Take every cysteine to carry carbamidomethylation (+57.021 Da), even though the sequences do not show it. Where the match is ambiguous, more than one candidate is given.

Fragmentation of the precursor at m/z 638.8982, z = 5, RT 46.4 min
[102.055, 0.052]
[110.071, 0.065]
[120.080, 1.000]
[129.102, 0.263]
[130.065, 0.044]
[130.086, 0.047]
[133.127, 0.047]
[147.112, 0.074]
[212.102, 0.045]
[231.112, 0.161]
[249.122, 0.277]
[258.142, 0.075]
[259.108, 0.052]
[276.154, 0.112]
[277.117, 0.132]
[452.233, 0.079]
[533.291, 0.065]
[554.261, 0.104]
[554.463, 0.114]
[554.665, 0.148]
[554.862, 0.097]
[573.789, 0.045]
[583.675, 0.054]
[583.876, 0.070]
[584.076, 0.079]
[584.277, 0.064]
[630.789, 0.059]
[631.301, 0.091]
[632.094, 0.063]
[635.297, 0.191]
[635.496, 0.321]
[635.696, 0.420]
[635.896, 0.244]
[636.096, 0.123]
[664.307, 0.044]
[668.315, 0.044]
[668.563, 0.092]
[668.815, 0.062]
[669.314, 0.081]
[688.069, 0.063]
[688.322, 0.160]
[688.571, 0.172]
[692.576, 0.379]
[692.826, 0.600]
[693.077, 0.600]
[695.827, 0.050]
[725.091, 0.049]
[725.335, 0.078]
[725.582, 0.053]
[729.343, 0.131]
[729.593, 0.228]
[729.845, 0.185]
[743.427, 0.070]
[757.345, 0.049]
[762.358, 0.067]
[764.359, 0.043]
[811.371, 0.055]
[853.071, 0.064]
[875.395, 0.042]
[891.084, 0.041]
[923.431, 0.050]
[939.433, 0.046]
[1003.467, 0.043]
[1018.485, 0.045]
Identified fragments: a1 (102.055); immonium H (110.071); immonium F (120.080); y1-H2O (129.102); y1-NH3 (130.086); y1 (147.112); a2 (249.122); y2-H2O (258.142); b2-H2O (259.108); y2 (276.154); b2 (277.117); y7^2+ (452.233); y4 (533.291); y22^5+ (554.261); y22^5+ M+1 (554.463); y22^5+ M+2 (554.665); y22^5+ M+3 (554.862); y9^2+ (573.789); y23^5+ (583.675); y23^5+ M+1 (583.876); y23^5+ M+2 (584.076); y23^5+ M+3 (584.277); y10^2+ (631.301); parent-H2O^5+ (635.297); parent-NH3^5+ (635.496); parent-NH3^5+ M+1 (635.696); parent-NH3^5+ M+2 (635.896); parent-NH3^5+ M+3 (636.096); y16^3+ (669.314); y11^2+ (695.827); y6 (743.427); y18^3+ (764.359); y16^2+ (1003.467); y8 (1018.485)
Best candidate: EFFPNHQWVKEETQEDKDCPIKEEK
Match confidence: near certain
PTMs: only the fixed ones | Formula: C141H208N36O47S | Intensity explained: 56% | Bond coverage: 13 of 24 | Taxon: Homo sapiens | Neutral mass: 3189.455 Da | Residues whose order the peaks leave open: E1-F2, P4-Q7, W8-V9, K10-Q14, P20-I21, K22-E23

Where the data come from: Species: Homo sapiens. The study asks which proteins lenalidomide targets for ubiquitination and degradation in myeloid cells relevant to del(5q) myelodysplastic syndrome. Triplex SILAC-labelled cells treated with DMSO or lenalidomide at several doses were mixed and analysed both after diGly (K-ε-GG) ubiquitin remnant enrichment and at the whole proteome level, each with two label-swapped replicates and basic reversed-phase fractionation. The sample: extract: whole proteome; method: triplex SILAC (light/medium/heavy), basic reversed-phase fractionation, Q Exactive; silac mix: light lenalidomide 1 uM, medium lenalidomide 10 uM, heavy DMSO; fraction: 23. The protease here was trypsin. The fragmentation method was HCD.